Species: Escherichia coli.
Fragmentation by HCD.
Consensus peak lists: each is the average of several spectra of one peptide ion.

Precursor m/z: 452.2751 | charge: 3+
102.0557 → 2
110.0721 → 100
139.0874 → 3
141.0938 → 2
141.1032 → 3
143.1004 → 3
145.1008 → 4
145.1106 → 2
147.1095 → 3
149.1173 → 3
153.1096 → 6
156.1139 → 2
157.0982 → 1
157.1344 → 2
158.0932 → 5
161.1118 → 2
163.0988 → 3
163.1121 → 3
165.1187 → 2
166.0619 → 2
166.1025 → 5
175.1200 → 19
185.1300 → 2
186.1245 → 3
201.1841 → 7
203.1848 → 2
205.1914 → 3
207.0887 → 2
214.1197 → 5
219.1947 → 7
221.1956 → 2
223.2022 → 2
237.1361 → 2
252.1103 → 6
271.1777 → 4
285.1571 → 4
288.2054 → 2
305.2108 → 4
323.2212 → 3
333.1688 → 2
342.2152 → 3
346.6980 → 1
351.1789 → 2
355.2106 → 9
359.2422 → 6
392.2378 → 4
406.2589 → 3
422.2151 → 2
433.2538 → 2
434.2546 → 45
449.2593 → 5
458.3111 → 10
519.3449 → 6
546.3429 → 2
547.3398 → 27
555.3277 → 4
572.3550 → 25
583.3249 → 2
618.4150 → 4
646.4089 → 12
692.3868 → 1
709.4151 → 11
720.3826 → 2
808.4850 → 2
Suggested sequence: (itraq8)-ELVHNVALR
Est. probability: 0.99
Not ruled out: none in contention
Molecular formula: C53[13C]7H103N18[15N]O16
Theoretical neutral mass: 1353.8035 Da
Protein: Large ribosomal subunit assembly factor BipA (bipA, P0DTT0)
Position in protein: 338-346
Residues whose order the peaks leave open: none
Identified fragments: {"175.1200": "y1", "288.2054": "y2", "359.2422": "y3", "458.3111": "y4", "572.3550": "y5", "709.4151": "y6", "355.2106": "y6++", "808.4850": "y7", "434.2546": "b1", "547.3398": "b2", "646.4089": "b3", "392.2378": "b4++", "449.2593": "b5++", "158.0932": "y1-NH3", "271.1777": "y2-NH3", "342.2152": "y3-NH3", "555.3277": "y5-NH3", "692.3868": "y6-NH3", "346.6980": "y6-NH3++", "406.2589": "a1", "519.3449": "a2", "618.4150": "a3", "157.1344": "internal AL-CO", "185.1300": "internal AL", "186.1245": "internal NV-CO", "214.1197": "internal NV", "237.1361": "internal VH", "252.1103": "internal HN", "285.1571": "internal NVA", "351.1789": "internal VHN", "422.2151": "internal HNVA", "102.0557": "imm E", "110.0721": "imm H", "305.2108": "whole tag"}